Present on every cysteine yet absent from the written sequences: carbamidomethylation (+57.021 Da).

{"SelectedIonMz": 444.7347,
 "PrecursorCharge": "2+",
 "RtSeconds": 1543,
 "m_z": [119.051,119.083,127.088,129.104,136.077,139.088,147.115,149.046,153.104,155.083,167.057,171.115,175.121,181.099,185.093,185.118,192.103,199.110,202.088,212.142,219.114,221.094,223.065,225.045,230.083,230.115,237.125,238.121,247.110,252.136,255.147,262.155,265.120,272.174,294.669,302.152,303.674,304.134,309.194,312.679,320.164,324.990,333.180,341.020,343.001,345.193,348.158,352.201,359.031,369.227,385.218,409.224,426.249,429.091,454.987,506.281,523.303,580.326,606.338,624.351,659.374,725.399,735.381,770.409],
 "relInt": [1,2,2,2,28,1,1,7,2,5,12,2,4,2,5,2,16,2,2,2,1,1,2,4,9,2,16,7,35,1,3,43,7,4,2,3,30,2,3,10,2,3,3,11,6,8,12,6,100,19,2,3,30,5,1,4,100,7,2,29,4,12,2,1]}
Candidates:
- YTTPGPPR - almost certain, 99%
Calculated monoisotopic mass: 887.4501 Da
Precursor mass error: +5.3 ppm
Matched intensity: 62%
Protein match: Dipeptidase 2 (DPEP2, Q9H4A9)
Residues the ladder does not order: none
Peak identities: internal-PG-CO at 127.088 | immonium Y at 136.077 | internal-PG at 155.083 | internal-TP-CO at 171.115 | y1 at 175.121 | internal-TP-H2O at 181.099 | internal-TP at 199.110 | a2 at 237.125 | b2-H2O at 247.110 | internal-PGP at 252.136 | y2-NH3 at 255.147 | y5(2+) at 262.155 | b2 at 265.120 | y2 at 272.174 | y6-H2O(2+) at 303.674 | y6(2+) at 312.679 | b3-H2O at 348.158 | y3-NH3 at 352.201 | y3 at 369.227 | y4-NH3 at 409.224 | y4 at 426.249 | y5-NH3 at 506.281 | y5 at 523.303 | y6-H2O at 606.338 | y6 at 624.351 | y7 at 725.399

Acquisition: Derived from Homo sapiens. The data were collected using HCD fragmentation.